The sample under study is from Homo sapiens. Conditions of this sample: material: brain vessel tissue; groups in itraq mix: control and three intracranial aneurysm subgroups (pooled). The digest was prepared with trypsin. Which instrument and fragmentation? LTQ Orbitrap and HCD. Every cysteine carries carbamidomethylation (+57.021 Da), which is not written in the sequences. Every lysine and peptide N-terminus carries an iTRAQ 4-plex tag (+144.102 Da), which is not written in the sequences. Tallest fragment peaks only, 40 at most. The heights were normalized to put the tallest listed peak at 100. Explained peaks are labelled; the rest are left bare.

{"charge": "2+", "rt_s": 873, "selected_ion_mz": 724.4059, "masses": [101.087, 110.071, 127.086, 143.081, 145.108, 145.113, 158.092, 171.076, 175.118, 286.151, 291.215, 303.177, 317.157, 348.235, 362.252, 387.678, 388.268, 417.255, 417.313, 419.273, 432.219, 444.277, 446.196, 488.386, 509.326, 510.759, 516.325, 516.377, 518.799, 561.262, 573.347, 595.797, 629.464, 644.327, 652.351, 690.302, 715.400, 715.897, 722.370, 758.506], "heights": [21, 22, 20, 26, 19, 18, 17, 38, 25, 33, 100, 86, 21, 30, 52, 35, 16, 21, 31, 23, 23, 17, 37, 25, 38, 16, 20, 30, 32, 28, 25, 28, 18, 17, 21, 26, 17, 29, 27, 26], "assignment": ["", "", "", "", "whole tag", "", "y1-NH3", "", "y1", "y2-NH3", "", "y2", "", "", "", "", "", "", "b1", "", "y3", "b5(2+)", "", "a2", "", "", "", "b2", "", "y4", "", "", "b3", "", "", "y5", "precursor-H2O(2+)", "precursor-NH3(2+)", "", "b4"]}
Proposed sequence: KVLEEEEQR
Confidence: 0.99
Mods: only the fixed ones
Formula: C56[13C]6H106N16[15N]2O21
Monoisotopic mass: 1446.7922 Da
Precursor mass error: +3.5 ppm
Share of listed intensity explained: 39%
Backbone bonds with an ion: 8 of 8
From protein: Caldesmon (CALD1, Q05682)
Protein positions: 577-585
Taxon: Homo sapiens
Observed mass: 1446.797 Da